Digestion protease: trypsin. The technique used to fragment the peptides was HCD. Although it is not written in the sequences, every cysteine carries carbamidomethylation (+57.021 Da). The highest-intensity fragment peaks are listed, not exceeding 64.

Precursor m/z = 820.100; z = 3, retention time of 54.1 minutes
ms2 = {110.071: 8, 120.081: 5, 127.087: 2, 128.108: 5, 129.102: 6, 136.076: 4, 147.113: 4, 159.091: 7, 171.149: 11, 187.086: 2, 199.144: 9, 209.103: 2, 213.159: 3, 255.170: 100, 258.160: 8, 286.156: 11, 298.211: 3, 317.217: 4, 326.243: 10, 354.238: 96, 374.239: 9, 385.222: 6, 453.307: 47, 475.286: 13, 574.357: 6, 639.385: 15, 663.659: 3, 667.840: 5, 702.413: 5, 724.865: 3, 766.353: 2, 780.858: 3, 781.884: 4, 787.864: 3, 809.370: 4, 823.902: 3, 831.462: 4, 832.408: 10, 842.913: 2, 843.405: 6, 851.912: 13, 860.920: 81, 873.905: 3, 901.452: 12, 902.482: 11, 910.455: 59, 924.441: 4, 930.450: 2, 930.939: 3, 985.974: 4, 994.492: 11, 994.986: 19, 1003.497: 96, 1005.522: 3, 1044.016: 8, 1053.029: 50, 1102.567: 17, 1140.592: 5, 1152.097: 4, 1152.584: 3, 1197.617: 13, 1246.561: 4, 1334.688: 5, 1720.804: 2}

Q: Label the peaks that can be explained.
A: y1 = 147.113; y3 = 317.217; y4 = 374.239; y5 = 475.286; y6 = 574.357; y7 = 702.413; y8 = 831.462; y9 = 902.482; y11 = 1140.592; y12 = 1197.617; y13 = 1334.688; y13 2+ = 667.840; y14 2+ = 724.865; y15 2+ = 781.884; y16 2+ = 832.408; y17 2+ = 860.920; y18 2+ = 910.455; y19 2+ = 1003.497; y20 2+ = 1053.029; y21 2+ = 1102.567; y22 2+ = 1152.097; b2 = 255.170; b3 = 354.238; b4 = 453.307; b5 = 639.385; y1-H2O = 129.102; y16-NH3 2+ = 823.902; y17-H2O 2+ = 851.912; y18-H2O 2+ = 901.452; y19-H2O 2+ = 994.492; y19-NH3 2+ = 994.986; y20-H2O 2+ = 1044.016; a1 = 128.108; a3 = 326.243; internal VV-CO = 171.149; internal VV = 199.144; internal VW-CO = 258.160; internal VW = 286.156; internal VVV = 298.211; internal VVW = 385.222; immonium H = 110.071; immonium W = 159.091

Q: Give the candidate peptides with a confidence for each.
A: [+42.0106]-IVVVWVGTNNHGHTAEQVTGGIK (confidence 0.99)